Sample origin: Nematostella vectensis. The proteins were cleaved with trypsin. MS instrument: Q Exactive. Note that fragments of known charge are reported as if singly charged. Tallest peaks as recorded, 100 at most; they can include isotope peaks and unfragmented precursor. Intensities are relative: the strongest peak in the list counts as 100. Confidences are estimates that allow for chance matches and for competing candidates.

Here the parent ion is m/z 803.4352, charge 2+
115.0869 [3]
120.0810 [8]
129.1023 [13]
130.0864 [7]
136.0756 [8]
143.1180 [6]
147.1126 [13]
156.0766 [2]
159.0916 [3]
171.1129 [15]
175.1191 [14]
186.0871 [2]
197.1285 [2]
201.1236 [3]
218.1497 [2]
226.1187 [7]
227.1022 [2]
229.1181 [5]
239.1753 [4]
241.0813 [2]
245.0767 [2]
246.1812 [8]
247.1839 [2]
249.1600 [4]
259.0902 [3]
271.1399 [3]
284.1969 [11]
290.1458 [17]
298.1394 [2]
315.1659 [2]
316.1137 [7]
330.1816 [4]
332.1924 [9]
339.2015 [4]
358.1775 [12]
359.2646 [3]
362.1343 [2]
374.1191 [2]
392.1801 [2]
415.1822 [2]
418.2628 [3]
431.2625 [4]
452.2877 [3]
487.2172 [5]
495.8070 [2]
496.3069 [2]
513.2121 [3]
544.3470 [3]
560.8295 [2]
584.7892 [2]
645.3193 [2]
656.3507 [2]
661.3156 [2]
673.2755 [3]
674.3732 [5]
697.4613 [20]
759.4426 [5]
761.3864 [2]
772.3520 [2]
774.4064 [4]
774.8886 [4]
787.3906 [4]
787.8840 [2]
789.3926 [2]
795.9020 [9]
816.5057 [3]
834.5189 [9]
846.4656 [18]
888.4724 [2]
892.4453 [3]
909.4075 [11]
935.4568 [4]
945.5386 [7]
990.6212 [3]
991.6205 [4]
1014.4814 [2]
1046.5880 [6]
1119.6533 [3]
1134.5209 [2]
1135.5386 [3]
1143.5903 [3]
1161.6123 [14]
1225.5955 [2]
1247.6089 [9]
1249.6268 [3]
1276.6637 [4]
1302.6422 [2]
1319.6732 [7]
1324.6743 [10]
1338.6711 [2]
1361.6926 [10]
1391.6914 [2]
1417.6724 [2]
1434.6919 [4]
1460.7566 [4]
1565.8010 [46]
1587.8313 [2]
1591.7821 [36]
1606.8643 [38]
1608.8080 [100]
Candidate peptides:
1) [Gln->pyro-Glu]-QFVEEGVHPQIIVK - 0.99
Modified residues: cyclisation to pyroglutamate on the N-terminus; Chemical formula: C75H116N18O21; Monoisotopic mass: 1604.8562 Da; Share of listed intensity explained: 21%; Backbone bonds with an ion: 10 of 13; Observed mass: 1604.856 Da; Residues whose order the peaks leave open: Q1-V3, P9-Q10
Annotated peaks:
y_1: 147.11
y_2: 246.18
y_3: 359.26
y_6: 697.46
y_7: 834.52
y_9: 990.62
y_9^2: 495.81
y_10: 1119.65
b_3: 358.18
b_4: 487.22
b_6: 673.28
b_7: 772.35
b_8: 909.41
b_10: 1134.52
b_11: 1247.61
y_1-H2O: 129.10
y_1-NH3: 130.09
a_3: 330.18
imm. F: 120.08
y_2+i: 247.18
y_9^2+i: 496.31
y_9+i: 991.62